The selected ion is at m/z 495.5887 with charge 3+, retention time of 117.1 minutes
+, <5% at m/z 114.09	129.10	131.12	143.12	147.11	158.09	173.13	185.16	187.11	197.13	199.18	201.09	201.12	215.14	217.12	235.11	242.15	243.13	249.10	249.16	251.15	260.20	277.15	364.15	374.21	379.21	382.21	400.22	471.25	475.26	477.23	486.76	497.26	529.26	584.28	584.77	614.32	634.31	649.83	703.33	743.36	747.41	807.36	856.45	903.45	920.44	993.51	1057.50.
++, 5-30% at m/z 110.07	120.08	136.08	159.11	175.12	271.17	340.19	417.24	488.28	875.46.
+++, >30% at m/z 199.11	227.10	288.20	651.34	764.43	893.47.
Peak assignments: 175.12 = y1, 807.36 = y6, 920.44 = y7, 1057.50 = y8, 529.26 = y8(2+), 649.83 = y10(2+), 187.11 = b2, 158.09 = y1-NH3, 614.32 = y5-CH4SO, 743.36 = y6-CH4SO, 856.45 = y7-CH4SO, 993.51 = y8-CH4SO, 497.26 = y8-CH4SO(2+), 584.28 = y9-H2O(2+), 584.77 = y9-NH3(2+), 159.11 = a2, 110.07 = immonium H
Candidate: SVLQHLEM(+15.99)ELNR
Match probability: 85%
Modifications: oxidation on M8 | Bond coverage: 5 of 11 | Measured neutral mass: 1483.744 Da | Stretches of unproven order: S1-V2, L3-Q4, E7-N11

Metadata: The biological material was derived from Mus musculus. Sample conditions: treatment: proximity labeling with Lamp1 bait. The proteins underwent trypsin digestion. Instrument and fragmentation method: Q Exactive, HCD.